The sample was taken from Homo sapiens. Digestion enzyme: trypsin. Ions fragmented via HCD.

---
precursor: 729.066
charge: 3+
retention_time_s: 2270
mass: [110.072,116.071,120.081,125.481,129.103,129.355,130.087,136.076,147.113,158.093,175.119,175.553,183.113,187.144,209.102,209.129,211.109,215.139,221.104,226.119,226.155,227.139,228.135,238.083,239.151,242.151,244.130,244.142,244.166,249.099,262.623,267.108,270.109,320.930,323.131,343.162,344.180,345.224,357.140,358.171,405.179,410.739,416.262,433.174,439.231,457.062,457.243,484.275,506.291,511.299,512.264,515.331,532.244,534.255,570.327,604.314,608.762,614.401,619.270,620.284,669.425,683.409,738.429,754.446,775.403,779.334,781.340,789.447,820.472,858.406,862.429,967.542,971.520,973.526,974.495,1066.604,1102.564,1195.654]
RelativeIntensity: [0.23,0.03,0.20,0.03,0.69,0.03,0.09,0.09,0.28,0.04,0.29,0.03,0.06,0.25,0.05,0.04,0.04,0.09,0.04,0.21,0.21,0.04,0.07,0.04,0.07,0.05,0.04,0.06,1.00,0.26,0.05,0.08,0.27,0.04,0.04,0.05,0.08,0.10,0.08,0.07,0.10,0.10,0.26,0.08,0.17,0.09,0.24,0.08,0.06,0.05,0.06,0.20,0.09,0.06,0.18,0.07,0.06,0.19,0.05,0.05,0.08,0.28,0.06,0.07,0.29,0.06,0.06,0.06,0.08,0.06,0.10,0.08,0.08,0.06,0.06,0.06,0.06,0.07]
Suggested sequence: GGDKVLLHFVQKSPGDYVPK at M+1
Assignment confidence: probable
PTMs: none; Formula: C101H158N26O28; Matched intensity: 55%; Cleavages seen: 12 of 19; Organism: Homo sapiens; Observed mass: 2184.176 Da (M+1 peak); Order not fixed by the main ion series: G1-K4, Q11-K12, P14-D16, Y17-V18
What each peak is:
y1	147.113
y2	244.166
y4	506.291
y7	775.403
y8	862.429
b4	358.171
b5	457.243
b6	570.327
b7	683.409
b8	820.472
b8^2	410.739
b9	967.542
b9^2	484.275
b10	1066.604
y1-H2O	129.103
y1-NH3	130.087
y2-H2O	226.155
y2-NH3	227.139
b5-H2O	439.231
int PGD	270.109
int SPGD	357.140
int PGDY	433.174
int HFVQ	512.264
int PGDYV	532.244
immonium H	110.072
immonium F	120.081
immonium Y	136.076